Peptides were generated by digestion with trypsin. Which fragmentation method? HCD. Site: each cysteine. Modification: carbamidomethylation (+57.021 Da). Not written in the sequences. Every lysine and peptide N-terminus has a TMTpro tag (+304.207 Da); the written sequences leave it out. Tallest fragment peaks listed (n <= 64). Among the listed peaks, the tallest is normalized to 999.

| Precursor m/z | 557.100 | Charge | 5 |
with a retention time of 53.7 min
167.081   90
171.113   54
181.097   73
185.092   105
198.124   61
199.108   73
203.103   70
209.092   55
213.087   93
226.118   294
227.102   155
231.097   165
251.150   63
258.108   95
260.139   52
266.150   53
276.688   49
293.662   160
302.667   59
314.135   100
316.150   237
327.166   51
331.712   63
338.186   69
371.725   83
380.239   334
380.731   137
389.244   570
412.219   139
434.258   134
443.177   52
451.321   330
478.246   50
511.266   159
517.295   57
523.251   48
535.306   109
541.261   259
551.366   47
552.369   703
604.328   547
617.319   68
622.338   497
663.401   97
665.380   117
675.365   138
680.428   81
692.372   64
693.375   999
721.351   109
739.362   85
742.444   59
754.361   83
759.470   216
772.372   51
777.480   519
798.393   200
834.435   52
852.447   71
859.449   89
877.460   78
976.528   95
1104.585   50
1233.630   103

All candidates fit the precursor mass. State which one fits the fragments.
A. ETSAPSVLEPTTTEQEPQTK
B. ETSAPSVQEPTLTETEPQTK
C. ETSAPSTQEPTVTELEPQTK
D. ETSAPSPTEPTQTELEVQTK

ETSAPSVQEPTLTETEPQTK, choice B. b and y ions matched: 12 for A, 14 for B, 11 for C and 9 for D.

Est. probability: 0.99
Peak annotations: 167.08 (internal PS-H2O) | 171.11 (internal PT-CO) | 181.10 (internal PT-H2O) | 185.09 (internal PS) | 198.12 (internal PQ-CO) | 199.11 (internal PT) | 203.10 (internal TE-CO) | 209.09 (internal EP-H2O) | 213.09 (internal TE-H2O) | 226.12 (internal PQ) | 227.10 (internal EP) | 231.10 (internal TE) | 258.11 (internal QE) | 276.69 (y(2)(2+)) | 327.17 (internal PQT) | 331.71 (y(3)-H2O(2+)) | 380.24 (y(4)-H2O(2+)) | 380.73 (y(4)-NH3(2+)) | 389.24 (y(4)(2+)) | 412.22 (internal PSVQ) | 434.26 (b(1)) | 451.32 (y(1)) | 517.30 (b(2)-H2O) | 535.31 (b(2)) | 541.26 (internal PSVQE) | 552.37 (y(2)) | 604.33 (b(3)-H2O) | 622.34 (b(3)) | 663.40 (y(3)-NH3) | 665.38 (a(4)) | 675.37 (b(4)-H2O) | 680.43 (y(3)) | 693.38 (b(4)) | 759.47 (y(4)-H2O) | 777.48 (y(4)) | 859.45 (b(6)-H2O) | 877.46 (b(6)) | 976.53 (b(7)) | 1104.59 (b(8)) | 1233.63 (b(9))